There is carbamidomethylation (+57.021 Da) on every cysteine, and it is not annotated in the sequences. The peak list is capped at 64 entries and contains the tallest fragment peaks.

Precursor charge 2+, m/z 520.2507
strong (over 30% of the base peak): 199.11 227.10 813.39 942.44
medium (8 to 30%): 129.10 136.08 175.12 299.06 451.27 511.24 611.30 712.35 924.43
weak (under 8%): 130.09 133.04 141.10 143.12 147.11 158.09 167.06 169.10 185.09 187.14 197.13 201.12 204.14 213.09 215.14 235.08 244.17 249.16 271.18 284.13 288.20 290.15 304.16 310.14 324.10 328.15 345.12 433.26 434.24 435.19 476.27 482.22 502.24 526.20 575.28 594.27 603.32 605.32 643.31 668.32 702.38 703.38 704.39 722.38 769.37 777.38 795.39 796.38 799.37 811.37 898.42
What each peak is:
y1	175.12
y2	288.20
y3	451.27
y4	611.30
y5	712.35
y6	813.39
y7	942.44
b2	227.10
b3	328.15
y1-NH3	158.09
y2-NH3	271.18
y3-H2O	433.26
y3-NH3	434.24
y4-NH3	594.27
y6-H2O	795.39
y6-NH3	796.38
y7-H2O	924.43
b3-H2O	310.14
a2	199.11
prec-H2O^2	511.24
int. CY	324.10
int. TTCY	526.20
Imm-C(cam)	133.04
Imm-Y	136.08
Best candidate: PETTCYIR 99%
Modifications: only the fixed ones
Formula: C44H70N12O15S
Calculated monoisotopic mass: 1038.4804 Da
Matched intensity: 77%
Backbone bonds with an ion: 7 of 7
Organism: Homo sapiens
Measured neutral mass: 1038.487 Da
Peptide ends: one end was not made by the enzyme

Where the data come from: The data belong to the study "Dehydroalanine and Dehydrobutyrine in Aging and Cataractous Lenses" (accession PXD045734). Organism(s): Homo sapiens. Sample details: material: lens fiber cells; extract: urea-insoluble fraction; lens region: inner nucleus. The protein sample was treated with trypsin for digestion. Instrument: Q Exactive; fragmentation: HCD.